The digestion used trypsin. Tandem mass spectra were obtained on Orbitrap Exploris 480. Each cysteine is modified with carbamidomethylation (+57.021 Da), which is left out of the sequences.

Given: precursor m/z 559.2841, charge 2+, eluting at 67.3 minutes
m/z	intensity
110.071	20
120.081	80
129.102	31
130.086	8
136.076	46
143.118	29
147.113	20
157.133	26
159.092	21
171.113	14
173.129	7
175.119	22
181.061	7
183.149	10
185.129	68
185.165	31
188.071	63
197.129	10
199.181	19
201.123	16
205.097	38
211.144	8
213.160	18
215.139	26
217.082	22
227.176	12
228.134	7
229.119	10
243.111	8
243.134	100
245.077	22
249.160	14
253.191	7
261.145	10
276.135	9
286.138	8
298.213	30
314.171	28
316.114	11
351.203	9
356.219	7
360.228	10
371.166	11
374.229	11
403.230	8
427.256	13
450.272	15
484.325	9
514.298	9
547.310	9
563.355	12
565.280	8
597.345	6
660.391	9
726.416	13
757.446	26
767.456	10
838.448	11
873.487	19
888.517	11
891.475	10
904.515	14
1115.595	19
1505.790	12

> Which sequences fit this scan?
DEFYIVGFK [99%]

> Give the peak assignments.
| m/z | ion |
|---|---|
| 120.08 | immonium F |
| 129.10 | y1-H2O |
| 130.09 | y1-NH3 |
| 136.08 | immonium Y |
| 147.11 | y1 |
| 217.08 | a2 |
| 245.08 | b2 |
| 351.20 | y3 |
| 450.27 | y4 |
| 563.36 | y5 |
| 726.42 | y6 |
| 873.49 | y7 |

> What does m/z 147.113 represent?
Peak at m/z 147.113, assigned y1: the last residue (K), charge 1+.

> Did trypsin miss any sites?
Zero.